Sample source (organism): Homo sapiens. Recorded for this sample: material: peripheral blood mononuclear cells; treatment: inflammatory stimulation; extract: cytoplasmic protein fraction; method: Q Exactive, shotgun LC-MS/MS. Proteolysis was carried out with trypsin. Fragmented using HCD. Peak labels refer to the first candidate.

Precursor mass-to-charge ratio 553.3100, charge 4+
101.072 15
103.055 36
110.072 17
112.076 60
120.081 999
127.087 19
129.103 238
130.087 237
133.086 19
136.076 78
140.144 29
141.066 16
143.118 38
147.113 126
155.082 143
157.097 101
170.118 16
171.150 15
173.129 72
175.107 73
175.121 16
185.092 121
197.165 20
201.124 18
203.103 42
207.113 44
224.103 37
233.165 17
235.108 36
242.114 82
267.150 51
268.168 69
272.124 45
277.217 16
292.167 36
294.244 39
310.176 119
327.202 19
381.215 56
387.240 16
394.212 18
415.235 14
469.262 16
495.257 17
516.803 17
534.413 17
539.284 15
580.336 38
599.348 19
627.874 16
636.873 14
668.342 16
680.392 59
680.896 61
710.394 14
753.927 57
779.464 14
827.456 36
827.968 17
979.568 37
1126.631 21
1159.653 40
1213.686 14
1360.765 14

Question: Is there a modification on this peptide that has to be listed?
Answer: No reportable modification.

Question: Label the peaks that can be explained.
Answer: {"147.113": "y1", "310.176": "y2", "381.215": "y3", "1159.653": "y9", "580.336": "y9^2", "636.873": "y10^2", "680.392": "y11^2", "753.927": "y12^2", "827.456": "y13^2", "203.103": "b2", "129.103": "y1-H2O", "130.087": "y1-NH3", "292.167": "y2-H2O", "627.874": "y10-H2O^2", "185.092": "b2-H2O", "272.124": "b3-H2O", "539.284": "b6-H2O", "175.107": "a2", "127.087": "int. PG-CO", "155.082": "int. PG", "173.129": "int. SL-CO", "201.124": "int. SL", "207.113": "int. FS-CO", "224.103": "int. SPG-H2O", "235.108": "int. FS", "242.114": "int. SPG", "268.168": "int. PGL", "415.235": "int. PGLF", "495.257": "int. LFFS", "120.081": "imm. F", "136.076": "imm. Y", "680.896": "y11^2 isotope"}

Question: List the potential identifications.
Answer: TTSPGLFFSLFSRFIKAYK
How sure: 90%